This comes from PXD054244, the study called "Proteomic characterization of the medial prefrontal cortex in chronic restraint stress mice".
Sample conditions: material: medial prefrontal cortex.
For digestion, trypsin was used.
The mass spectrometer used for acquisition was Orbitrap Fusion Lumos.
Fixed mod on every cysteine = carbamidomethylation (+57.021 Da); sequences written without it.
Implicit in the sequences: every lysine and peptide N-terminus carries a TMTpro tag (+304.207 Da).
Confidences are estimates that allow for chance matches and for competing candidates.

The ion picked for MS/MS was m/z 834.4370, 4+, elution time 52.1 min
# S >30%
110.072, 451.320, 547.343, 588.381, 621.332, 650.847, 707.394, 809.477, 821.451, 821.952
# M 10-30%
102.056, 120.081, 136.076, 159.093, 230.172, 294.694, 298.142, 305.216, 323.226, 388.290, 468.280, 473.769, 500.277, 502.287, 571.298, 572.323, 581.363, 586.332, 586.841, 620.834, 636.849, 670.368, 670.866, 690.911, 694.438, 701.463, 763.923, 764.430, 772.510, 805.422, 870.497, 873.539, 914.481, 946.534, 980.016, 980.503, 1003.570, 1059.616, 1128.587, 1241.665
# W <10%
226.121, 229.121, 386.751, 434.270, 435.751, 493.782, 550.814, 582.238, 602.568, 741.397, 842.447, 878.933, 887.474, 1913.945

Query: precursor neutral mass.
3333.719 Da. Working: subtract the proton mass 1.00728 from the m/z, then multiply by 4.

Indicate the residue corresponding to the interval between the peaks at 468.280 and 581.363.
The step is 113.083; leucine or isoleucine (L/I) has residue mass 113.084 and matches it.

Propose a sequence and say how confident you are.
1. YILDHGPAELLDMADSETGETALHK: 0.99

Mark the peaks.
102.056 -> imm E, 110.072 -> imm H, 136.076 -> imm Y, 226.121 -> int GPA, 229.121 -> int LD, 294.694 -> y(2)^2+, 298.142 -> int PAE, 305.216 -> whole tag, 386.751 -> y(4)^2+, 451.320 -> y(1), 468.280 -> b(1), 473.769 -> b(5)^2+, 502.287 -> b(6)^2+, 550.814 -> b(7)^2+, 572.323 -> y(8)-NH3^2+, 581.363 -> b(2), 586.332 -> b(8)^2+, 588.381 -> y(2), 636.849 -> y(9)-NH3^2+, 650.847 -> b(9)^2+, 694.438 -> b(3), 701.463 -> y(3), 707.394 -> b(10)^2+, 763.923 -> b(11)^2+, 764.430 -> b(11)^2+ isotope, 772.510 -> y(4), 809.477 -> b(4), 821.451 -> b(12)^2+, 821.952 -> b(12)^2+ isotope, 873.539 -> y(5), 946.534 -> b(5), 1003.570 -> b(6), 1059.616 -> y(7)

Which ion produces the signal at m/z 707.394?
m/z 707.394 is b(10)^2+: the first 10 residues (YILDHGPAEL), charge 2+.